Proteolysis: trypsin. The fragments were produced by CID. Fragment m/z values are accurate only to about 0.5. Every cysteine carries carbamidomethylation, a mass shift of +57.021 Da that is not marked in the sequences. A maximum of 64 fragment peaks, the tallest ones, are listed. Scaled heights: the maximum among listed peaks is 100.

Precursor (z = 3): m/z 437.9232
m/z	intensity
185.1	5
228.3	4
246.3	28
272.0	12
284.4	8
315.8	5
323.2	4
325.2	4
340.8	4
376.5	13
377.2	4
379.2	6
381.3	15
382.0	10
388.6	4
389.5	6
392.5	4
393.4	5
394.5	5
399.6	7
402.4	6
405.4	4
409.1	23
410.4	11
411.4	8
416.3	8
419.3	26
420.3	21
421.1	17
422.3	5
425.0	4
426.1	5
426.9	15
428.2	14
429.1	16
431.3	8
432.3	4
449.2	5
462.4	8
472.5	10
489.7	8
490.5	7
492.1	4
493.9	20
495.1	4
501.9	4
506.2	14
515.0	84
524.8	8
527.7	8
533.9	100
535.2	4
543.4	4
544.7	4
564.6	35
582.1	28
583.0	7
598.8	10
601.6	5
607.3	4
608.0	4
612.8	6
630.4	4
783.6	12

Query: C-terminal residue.
Lysine [K].

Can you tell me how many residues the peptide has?
Residues: 12.

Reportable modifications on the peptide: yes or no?
No, none.

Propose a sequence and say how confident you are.
SPVPVETLKDVK
Match confidence: confident

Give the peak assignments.
246.3 is y2, 515.0 is y9++, 564.6 is y10++, 409.1 is y11+++, 185.1 is b2, 381.3 is b4, 533.9 is b10++, 462.4 is b5-H2O

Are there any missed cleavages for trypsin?
Missed sites: 1, after K9.